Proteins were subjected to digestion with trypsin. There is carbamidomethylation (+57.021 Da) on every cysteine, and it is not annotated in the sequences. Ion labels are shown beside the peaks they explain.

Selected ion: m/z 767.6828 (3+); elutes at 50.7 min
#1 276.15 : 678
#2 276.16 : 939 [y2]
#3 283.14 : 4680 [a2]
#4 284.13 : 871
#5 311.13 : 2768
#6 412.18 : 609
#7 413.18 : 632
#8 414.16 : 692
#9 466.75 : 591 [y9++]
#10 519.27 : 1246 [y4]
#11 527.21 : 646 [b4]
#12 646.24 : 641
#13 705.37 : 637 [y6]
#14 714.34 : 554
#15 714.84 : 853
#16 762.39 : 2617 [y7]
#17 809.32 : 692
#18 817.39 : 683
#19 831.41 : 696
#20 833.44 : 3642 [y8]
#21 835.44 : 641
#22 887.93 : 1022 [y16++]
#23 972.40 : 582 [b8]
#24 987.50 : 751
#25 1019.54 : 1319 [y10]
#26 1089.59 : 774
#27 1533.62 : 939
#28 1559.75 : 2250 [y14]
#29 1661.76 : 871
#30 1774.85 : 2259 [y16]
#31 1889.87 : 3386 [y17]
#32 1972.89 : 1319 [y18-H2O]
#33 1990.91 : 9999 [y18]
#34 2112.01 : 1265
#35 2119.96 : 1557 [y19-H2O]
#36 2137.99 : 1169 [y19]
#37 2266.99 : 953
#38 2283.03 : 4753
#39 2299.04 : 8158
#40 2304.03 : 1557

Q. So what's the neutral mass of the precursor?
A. 2300.027 Da, the result of (m/z minus 1.00728) times 3.

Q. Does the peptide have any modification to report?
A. Nope.

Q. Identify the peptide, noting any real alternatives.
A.
1) YFTDNTTEFYSVAGSVKDEK: 0.99